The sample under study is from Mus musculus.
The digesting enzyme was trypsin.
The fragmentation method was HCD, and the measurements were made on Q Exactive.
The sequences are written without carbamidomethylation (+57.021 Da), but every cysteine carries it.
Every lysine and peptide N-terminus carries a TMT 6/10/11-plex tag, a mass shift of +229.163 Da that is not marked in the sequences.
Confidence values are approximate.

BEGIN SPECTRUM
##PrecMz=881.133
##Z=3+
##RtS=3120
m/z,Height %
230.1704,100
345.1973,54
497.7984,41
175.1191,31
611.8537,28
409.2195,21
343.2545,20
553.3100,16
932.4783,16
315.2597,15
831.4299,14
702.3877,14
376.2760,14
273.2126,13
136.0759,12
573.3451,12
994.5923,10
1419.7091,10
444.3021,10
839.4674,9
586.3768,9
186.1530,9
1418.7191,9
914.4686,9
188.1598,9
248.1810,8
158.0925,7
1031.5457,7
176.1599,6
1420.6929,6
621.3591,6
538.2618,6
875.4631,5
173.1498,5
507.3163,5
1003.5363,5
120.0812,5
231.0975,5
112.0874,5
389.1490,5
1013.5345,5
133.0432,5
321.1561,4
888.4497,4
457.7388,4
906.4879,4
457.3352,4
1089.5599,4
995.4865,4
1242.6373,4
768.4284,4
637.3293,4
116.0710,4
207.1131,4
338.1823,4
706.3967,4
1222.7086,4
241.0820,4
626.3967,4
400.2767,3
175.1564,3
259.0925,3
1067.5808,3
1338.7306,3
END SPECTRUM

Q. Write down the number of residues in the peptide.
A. Length: 18 residues.

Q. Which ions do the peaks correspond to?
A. 112.0874 (imm R-NH3) | 133.0432 (imm C(cam)) | 136.0759 (imm Y) | 158.0925 (y1-NH3) | 175.1191 (y1) | 230.1704 (intact tag) | 231.0975 (internal TE) | 241.0820 (internal EE-H2O) | 259.0925 (internal EE) | 315.2597 (a1) | 321.1561 (y2-NH3) | 338.1823 (y2) | 343.2545 (b1) | 389.1490 (internal CLD) | 409.2195 (y3) | 444.3021 (b2) | 457.3352 (internal KV) | 497.7984 (y6(2+)) | 538.2618 (y4) | 573.3451 (b3) | 586.3768 (internal LDK) | 611.8537 (y8(2+)) | 637.3293 (y5) | 702.3877 (b4) | 831.4299 (b5) | 875.4631 (precursor-NH3(3+)) | 914.4686 (b6-H2O) | 932.4783 (b6) | 994.5923 (y6) | 1013.5345 (b7-H2O) | 1031.5457 (b7) | 1222.7086 (y8)

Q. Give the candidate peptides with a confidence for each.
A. LTEEETVCLDLDKVEAYR
Reliability: confident

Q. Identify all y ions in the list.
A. y1, y2, y3, y4, y5, y6 and y8.

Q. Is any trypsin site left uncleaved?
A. Cleavage did not occur after K13; the total is 1.

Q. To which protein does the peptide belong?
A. Desmoplakin (Dsp, E9Q557), residues 803 to 820.